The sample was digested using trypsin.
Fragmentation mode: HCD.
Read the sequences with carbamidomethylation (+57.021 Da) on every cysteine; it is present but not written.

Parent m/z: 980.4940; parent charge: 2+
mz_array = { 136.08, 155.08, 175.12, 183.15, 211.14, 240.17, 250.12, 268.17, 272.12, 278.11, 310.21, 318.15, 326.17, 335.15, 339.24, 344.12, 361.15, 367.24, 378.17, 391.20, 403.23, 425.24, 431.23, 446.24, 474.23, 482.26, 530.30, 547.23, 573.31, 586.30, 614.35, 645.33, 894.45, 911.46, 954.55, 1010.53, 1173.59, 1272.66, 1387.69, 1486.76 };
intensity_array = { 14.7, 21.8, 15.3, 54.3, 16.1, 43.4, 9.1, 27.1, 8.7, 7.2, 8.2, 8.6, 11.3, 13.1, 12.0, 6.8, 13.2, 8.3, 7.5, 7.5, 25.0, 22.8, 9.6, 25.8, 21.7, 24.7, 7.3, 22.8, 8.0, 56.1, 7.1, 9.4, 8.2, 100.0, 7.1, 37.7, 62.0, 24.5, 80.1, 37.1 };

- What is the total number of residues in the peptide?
  16 residues.

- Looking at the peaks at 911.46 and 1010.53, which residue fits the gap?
  Delta = 99.07; match: valine (V) (residue mass 99.07).

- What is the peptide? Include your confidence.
  1) (+43.01)-YGPIVDVYVPLDFYTR | 99%

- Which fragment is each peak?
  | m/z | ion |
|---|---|
| 175.12 | y1 +R |
| 586.30 | y4 +FYT |
| 911.46 | y7 +PLD |
| 1010.53 | y8 +V |
| 1173.59 | y9 +Y |
| 1272.66 | y10 +V |
| 1387.69 | y11 +D |
| 1486.76 | y12 +V |
| 361.15 | b3 +(+43.01)-YGP |
| 474.23 | b4 +I |
| 573.31 | b5 +V |
| 446.24 | a4 |
| 155.08 | internal GP |
| 183.15 | internal PI-CO |
| 211.14 | internal PI |
| 268.17 | internal GPI |
| 310.21 | internal PIV |
| 326.17 | internal PLD |
| 367.24 | internal GPIV |
| 378.17 | internal DVY |
| 425.24 | internal PIVD |
| 136.08 | imm(Y) |

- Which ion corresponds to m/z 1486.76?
  Peak m/z 1486.76 -> y12: the last 12 residues (VDVYVPLDFYTR), charge 1+.

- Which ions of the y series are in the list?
  y1, y4, y7, y8, y9, y10, y11 and y12.

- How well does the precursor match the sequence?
  We calculate m/z 980.4962, so the error is -2.2 ppm.

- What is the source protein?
  Serine/arginine-rich splicing factor 10 (SRSF10, O75494), residues 33 to 48.